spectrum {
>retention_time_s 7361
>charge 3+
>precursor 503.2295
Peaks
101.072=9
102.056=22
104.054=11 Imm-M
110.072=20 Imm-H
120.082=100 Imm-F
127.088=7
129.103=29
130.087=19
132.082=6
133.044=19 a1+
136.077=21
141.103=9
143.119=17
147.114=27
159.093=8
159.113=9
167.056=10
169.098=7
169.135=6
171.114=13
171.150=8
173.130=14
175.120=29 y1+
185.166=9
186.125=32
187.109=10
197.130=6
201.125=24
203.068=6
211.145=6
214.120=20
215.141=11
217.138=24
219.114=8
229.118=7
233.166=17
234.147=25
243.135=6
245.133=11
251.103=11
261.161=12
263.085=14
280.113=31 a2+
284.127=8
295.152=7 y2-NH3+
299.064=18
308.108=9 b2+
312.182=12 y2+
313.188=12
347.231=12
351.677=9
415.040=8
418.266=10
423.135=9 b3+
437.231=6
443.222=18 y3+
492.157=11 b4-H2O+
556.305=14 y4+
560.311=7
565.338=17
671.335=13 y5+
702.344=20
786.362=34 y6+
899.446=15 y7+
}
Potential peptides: {"C(cam)FDSVIDDLMHR": "near certain, 99%"}
Mods: carbamidomethylation on C1
Monoisotopic mass: 1506.6595 Da
Mass error: +4.7 ppm
Share of listed intensity explained: 36%
Cleavages seen: 9 of 11
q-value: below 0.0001
Protein match: RNA polymerase II subunit A C-terminal domain phosphatase SSU72 (SSU72, Q59UG2)
Species: Candida albicans
Looks chimeric with: NVVATTEDLFALSK [z=3] - y1+ = 147.114, b2+ = 214.120, y2+ = 234.147, b3+ = 313.188, y3+ = 347.231, y4+ = 418.266, y5+ = 565.338

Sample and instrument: The sample comes from Candida albicans. Sample details: material: isolated mitochondria; extract: FASP trypsin digest. Protease for the digest: trypsin. Mass spectrometer LTQ Orbitrap Elite, fragmentation HCD.